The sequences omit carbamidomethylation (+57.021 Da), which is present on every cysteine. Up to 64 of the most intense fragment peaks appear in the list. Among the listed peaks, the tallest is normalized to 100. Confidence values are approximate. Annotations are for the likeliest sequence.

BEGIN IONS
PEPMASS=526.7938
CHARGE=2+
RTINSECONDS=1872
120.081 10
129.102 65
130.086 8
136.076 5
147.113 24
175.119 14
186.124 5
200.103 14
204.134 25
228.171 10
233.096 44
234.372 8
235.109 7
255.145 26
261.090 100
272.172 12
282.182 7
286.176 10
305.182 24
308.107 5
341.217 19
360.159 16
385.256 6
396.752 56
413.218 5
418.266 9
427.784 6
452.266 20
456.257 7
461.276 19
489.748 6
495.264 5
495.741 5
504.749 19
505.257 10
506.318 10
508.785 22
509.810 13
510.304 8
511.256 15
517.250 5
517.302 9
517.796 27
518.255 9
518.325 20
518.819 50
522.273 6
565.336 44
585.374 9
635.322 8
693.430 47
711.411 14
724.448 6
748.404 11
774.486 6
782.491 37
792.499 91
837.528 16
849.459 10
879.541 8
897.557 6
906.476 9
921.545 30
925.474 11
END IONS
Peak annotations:
mz,ion
147.11,y(1)
204.13,y(2)
305.18,y(3)
418.27,y(4)
565.34,y(5)
693.43,y(6)
792.50,y(7)
396.75,y(7)^2+
921.55,y(8)
461.28,y(8)^2+
261.09,b(2)
360.16,b(3)
635.32,b(5)
748.40,b(6)
849.46,b(7)
906.48,b(8)
129.10,y(1)-H2O
130.09,y(1)-NH3
186.12,y(2)-H2O
774.49,y(7)-H2O
452.27,y(8)-H2O^2+
233.10,a(2)
228.17,internal VK
120.08,imm F
Possible sequences:
1. MEVKFITGK - almost certain
Mods: none
Molecular formula: C48H81N11O13S
Error: -0.5 ppm
Explained intensity: 58%
Backbone bonds with an ion: 8 of 8
Residues the ladder does not order: none

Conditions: Sample conditions: run type: standard. Fragmentation by HCD. Origin: chemical peptide synthesis.